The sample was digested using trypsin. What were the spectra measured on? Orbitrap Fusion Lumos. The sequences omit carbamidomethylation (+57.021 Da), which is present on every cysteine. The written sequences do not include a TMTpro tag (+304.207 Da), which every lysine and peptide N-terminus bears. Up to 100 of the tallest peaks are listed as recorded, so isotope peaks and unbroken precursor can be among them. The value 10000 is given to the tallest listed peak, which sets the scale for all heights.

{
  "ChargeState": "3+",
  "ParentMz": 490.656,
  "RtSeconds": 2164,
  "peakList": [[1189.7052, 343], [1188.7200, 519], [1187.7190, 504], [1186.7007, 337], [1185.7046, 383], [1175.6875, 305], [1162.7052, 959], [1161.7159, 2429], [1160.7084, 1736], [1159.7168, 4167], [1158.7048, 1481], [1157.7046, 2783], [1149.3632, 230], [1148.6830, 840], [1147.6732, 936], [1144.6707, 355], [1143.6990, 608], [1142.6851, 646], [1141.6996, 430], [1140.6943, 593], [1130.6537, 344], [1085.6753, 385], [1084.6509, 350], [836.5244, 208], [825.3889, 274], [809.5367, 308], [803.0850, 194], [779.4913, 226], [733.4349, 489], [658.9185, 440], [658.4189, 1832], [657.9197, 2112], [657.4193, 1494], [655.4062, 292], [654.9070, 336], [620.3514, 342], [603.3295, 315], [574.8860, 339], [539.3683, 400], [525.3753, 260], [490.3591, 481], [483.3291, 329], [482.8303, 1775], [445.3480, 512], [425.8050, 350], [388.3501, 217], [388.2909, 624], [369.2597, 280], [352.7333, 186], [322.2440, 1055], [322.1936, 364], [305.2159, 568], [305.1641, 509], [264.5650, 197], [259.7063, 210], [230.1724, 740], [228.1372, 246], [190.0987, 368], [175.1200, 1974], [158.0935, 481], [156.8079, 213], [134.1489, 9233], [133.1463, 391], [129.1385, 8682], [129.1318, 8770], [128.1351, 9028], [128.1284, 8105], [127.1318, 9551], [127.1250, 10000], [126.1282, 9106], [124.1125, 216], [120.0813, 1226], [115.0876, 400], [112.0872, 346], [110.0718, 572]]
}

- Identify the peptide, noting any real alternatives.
  KLNLAFR [99%]

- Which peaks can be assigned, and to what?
  175.1200 -> y1, 322.1936 -> y2, 620.3514 -> y5, 733.4349 -> y6, 369.2597 -> b1++, 425.8050 -> b2++, 482.8303 -> b3++, 539.3683 -> b4++, 574.8860 -> b5++, 158.0935 -> y1-NH3, 305.1641 -> y2-NH3, 603.3295 -> y5-NH3, 112.0872 -> immonium R-NH3, 120.0813 -> immonium F, 305.2159 -> tag ion, 126.1282 -> reporter, 127.1250 -> reporter, 127.1318 -> reporter, 128.1284 -> reporter, 128.1351 -> reporter, 129.1318 -> reporter, 129.1385 -> reporter, 133.1463 -> reporter, 134.1489 -> reporter, 483.3291 -> b3++ M+1

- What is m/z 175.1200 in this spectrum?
  m/z 175.1200 is labelled y1, which refers to the last residue (R), charge 1+.

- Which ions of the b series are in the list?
  b1, b2, b3, b4 and b5.